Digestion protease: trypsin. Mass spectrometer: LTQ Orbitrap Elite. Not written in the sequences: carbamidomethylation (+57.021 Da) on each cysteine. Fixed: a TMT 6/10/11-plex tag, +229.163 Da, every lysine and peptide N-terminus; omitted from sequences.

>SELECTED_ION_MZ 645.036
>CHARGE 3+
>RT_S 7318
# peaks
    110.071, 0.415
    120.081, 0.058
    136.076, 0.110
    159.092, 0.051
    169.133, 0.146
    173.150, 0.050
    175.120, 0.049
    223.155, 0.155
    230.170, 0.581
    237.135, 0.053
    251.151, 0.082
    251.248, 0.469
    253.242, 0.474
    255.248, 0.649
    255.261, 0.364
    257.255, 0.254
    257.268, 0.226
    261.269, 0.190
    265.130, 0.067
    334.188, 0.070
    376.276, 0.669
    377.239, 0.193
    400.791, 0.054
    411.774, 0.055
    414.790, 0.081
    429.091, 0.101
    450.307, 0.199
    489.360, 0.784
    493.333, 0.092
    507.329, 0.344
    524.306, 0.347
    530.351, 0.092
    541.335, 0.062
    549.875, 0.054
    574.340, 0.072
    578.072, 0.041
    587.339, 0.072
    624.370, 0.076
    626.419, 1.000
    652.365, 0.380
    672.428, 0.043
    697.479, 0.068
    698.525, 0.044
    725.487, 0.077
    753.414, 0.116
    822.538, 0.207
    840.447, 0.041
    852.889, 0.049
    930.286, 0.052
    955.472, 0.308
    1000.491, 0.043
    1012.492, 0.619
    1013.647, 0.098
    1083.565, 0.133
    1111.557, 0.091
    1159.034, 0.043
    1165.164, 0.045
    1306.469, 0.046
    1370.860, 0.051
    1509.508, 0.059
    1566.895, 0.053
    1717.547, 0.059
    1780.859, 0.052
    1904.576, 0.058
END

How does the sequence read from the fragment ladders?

Precursor at m/z 645.036 and 3+, hence neutral mass 1932.086 Da.

y ions read from the C-terminal end; the starting point is water plus a proton (19.018):
y1 376.276: +357.258 = K(+229.16)
y2 489.360: +113.084 = L/I
y3 626.419: +137.059 = H
y4 725.487: +99.068 = V
y5 822.538: +97.051 = P
From the final y ion to the full peptide (MH+): 1110.56 = unidentified residues

Take a proton (1.007) as the start and read the b series from the N-terminus:
b1 377.239: +376.232 = F with the terminal +229.16
b2 524.306: +147.067 = F
b3 652.365: +128.059 = Q
b4 753.414: +101.049 = T
b5 840.447: +87.033 = S
b6 955.472: +115.025 = D
b7 1012.492: +57.020 = G
b8 1111.557: +99.065 = V

The spectrum matches FFQTSDGVPVHLK, whose calculated mass is 1932.087 Da. The mass differences alone cannot distinguish L from I.

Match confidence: 99%
Fragment assignments: 626.419 y3, 489.360 y2, 376.276 y1, 1012.492 b7, 230.170 intact tag, 110.071 H immonium, 652.365 b3, 524.306 b2, 955.472 b6, 822.538 y5, 377.239 b1, 223.155 internal-HL-CO, 1083.565 a8, 753.414 b4, 1111.557 b8, 251.151 internal-HL, 725.487 y4, 624.370 a3, 334.188 internal-PVH, 120.081 F immonium, 411.774 y5^2, 237.135 internal-VH, 840.447 b5